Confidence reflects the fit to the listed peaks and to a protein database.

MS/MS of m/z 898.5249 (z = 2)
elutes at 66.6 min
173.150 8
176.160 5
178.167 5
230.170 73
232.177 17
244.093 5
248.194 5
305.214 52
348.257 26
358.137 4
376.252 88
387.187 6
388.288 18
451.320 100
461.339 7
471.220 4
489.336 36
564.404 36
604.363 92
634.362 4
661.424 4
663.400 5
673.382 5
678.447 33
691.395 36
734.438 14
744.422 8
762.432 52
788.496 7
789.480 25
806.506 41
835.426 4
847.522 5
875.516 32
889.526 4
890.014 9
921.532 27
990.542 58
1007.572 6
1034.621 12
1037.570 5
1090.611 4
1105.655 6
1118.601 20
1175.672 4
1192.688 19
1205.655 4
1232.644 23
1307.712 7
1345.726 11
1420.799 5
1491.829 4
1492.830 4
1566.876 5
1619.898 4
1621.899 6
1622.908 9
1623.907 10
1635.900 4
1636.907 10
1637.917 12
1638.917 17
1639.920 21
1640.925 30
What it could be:
1) [TMTpro]-ALDSALDQNLK[TMTpro] 99%
Theoretical neutral mass: 1795.0337 Da; Explained intensity: 76%; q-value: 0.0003; Measured neutral mass: 1795.035 Da; Residues the ladder does not order: none
What each peak is: 451.32 = y1, 604.36 = b3, 376.25 = b1, 990.54 = b7, 305.21 = cleaved tag, 762.43 = b5, 806.51 = y4, 564.40 = y2, 489.34 = b2, 691.40 = b4, 678.45 = y3, 875.52 = b6, 921.53 = y5, 348.26 = a1, 789.48 = y4-NH3, 1232.64 = b9, 1118.60 = b8, 1192.69 = y8, 734.44 = a5, 1034.62 = y6, 1345.73 = b10, 890.01 = parent-NH3++, 744.42 = b5-H2O, 1307.71 = y9, 461.34 = a2, 788.50 = y4-H2O, 387.19 = int. LDSA, 1105.66 = y7, 1420.80 = y10, 673.38 = b4-H2O, 663.40 = a4, 244.09 = int. DQ, 847.52 = a6, 471.22 = int. LDQN, 661.42 = y3-NH3, 889.53 = parent-H2O++, 1090.61 = a8, 358.14 = int. DQN

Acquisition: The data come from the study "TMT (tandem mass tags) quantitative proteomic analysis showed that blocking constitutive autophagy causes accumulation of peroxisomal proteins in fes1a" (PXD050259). Source species: Arabidopsis thaliana. Conditions of this sample: material: seedlings; medium: MS solid medium. Digestion was done with trypsin. Spectra were recorded on Q Exactive HF using HCD fragmentation.